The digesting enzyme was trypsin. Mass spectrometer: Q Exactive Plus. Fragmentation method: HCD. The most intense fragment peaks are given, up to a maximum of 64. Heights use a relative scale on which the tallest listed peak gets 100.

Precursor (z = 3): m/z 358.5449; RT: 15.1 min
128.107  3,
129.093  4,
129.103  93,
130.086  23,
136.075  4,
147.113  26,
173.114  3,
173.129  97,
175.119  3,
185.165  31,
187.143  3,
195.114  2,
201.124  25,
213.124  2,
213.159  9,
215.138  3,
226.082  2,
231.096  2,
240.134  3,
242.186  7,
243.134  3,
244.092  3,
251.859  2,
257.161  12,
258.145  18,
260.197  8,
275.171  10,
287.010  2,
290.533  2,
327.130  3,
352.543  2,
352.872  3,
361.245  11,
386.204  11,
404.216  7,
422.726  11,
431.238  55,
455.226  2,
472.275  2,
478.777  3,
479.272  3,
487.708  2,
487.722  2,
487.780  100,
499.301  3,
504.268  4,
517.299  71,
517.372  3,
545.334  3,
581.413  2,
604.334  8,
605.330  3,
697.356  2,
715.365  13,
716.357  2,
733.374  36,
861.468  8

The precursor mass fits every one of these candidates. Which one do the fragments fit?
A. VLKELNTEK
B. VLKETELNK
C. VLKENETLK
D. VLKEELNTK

Option C, VLKENETLK. The b and y ions that match come to 7 for A, 7 for B, 9 for C and 7 for D.

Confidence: 99%
Ion assignments:
y1-H2O 129.10
y1-NH3 130.09
y1 147.11
a2 185.17
int. TL-CO 187.14
b2 213.16
int. TL 215.14
int. EN-H2O 226.08
int. ET 231.10
int. KE-H2O 240.13
y2-H2O 242.19
int. EN 244.09
int. KE 258.15
y2 260.20
precursor-H2O(3+) 352.54
precursor-NH3(3+) 352.87
y3 361.25
y7-NH3(2+) 422.73
y7(2+) 431.24
y4-H2O 472.28
y8-H2O(2+) 478.78
y8-NH3(2+) 479.27
y8(2+) 487.78
y5 604.33
y6-H2O 715.37
y6 733.37
y7 861.47